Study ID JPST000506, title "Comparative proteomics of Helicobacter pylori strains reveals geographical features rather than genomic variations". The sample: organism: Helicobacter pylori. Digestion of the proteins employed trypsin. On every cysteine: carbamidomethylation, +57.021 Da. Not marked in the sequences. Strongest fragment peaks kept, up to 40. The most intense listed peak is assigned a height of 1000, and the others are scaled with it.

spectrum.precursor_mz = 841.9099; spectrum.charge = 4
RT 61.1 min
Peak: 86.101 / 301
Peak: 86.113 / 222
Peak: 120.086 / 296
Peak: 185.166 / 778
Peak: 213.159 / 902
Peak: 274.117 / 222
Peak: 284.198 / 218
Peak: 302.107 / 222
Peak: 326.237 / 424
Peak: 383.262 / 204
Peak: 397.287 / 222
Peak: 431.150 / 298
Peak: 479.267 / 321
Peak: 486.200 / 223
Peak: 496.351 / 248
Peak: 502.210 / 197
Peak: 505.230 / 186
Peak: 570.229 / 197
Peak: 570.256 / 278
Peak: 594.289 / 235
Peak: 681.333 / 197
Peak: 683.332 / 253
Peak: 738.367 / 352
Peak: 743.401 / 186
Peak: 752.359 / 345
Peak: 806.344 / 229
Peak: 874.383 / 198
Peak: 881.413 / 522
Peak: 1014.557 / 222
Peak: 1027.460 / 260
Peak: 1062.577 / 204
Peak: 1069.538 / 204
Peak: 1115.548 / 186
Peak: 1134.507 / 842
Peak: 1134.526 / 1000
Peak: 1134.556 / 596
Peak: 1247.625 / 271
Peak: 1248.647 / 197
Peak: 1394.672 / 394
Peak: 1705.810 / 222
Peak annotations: {"y4": 479.267, "y5 +D": 594.289, "y6 +S": 681.333, "y7 +A": 752.359, "y8 +E": 881.413, "b2 +VI": 213.159, "b5 +LVA": 496.351, "y11-H2O": 1134.556, "y12-H2O": 1247.625, "y13-H2O": 1394.672, "a2": 185.166, "internal-LVA": 284.198, "internal-EDFL": 505.230}
Potential peptides:
1. VILVAPTAGAGDLQTDWEDFLGTLEASDFANK (60%)